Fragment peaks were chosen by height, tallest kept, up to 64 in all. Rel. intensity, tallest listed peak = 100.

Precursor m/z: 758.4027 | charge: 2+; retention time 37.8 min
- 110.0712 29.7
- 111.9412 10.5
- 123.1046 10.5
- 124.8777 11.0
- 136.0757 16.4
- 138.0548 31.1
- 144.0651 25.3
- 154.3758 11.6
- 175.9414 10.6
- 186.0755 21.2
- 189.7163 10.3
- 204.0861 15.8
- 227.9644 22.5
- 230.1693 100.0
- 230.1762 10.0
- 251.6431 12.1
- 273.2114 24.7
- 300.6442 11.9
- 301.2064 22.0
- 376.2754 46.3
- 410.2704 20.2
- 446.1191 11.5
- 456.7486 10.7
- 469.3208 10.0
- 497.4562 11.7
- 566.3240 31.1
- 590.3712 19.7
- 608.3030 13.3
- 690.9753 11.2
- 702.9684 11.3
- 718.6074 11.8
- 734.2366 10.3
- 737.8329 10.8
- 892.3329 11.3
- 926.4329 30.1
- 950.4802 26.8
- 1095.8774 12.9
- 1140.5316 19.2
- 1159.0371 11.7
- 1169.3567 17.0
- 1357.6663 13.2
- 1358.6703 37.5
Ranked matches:
1. [+229.1629]-AHQNMDVDK[+229.1629] 0.90
Elemental formula: C58[13C]8H108N16[15N]2O20S
Theoretical neutral mass: 1514.7917 Da
Intensity explained: 47%
Bonds covered: 4 of 8
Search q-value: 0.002
From protein: Charged multivesicular body protein 4 (shrb, Q8T0Q4)
Organism: Drosophila melanogaster
Peak assignments:
immonium H	110.0712
whole tag	230.1693
a1	273.2114
b1	301.2064
y1	376.2754
a2	410.2704
b3	566.3240
y3	590.3712
y8++	608.3030
b6	926.4329
y6	950.4802
b8	1140.5316

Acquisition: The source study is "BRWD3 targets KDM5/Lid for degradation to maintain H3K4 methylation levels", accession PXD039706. Sampled organism(s): Drosophila melanogaster. Recorded for this sample: material: embryos; time: 18-24 h after egg laying; extract: anti-HA immunoprecipitation; mixed conditions: BRWD3-HA IP and Oregon-R control IP, 3 replicates each. Proteins were proteolysed with trypsin. Instrument: Orbitrap Fusion; fragmentation: HCD.